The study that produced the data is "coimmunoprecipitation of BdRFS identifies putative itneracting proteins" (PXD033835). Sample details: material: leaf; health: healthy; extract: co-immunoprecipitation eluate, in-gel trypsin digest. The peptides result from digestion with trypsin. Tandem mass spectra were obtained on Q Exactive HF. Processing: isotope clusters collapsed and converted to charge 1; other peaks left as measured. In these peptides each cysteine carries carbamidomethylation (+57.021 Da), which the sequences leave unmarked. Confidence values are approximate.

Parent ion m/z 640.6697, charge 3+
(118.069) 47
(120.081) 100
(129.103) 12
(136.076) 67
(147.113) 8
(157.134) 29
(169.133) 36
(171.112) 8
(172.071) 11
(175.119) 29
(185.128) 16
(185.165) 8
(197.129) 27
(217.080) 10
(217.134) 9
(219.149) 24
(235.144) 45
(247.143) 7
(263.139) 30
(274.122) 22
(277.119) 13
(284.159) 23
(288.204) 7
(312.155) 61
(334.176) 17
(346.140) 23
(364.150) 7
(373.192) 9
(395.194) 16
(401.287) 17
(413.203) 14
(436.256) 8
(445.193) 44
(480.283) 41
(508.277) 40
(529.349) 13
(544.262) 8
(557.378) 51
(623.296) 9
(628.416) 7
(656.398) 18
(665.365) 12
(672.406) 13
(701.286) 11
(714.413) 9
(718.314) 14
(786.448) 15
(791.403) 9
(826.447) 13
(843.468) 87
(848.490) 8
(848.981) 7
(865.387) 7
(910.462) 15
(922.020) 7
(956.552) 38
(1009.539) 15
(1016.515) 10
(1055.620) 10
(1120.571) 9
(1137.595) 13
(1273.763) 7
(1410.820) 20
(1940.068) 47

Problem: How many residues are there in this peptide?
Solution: 18 residues.

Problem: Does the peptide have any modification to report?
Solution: Nope.

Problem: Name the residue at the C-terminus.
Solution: Arginine (R)

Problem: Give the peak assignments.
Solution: y1 (175.119) | y2 (288.204) | y3 (401.287) | y5 (557.378) | y6 (672.406) | y7 (786.448) | y8 (843.468) | y9 (956.552) | y10 (1055.620) | b2 (247.143) | b7 (718.314) | b8 (865.387) | y8-NH3 (826.447) | b7-NH3 (701.286) | a2 (219.149) | imm F (120.081)

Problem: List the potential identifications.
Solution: FVGDNQGFVLGNDGVLLR
Certainty: 0.99
Alternative assignments: -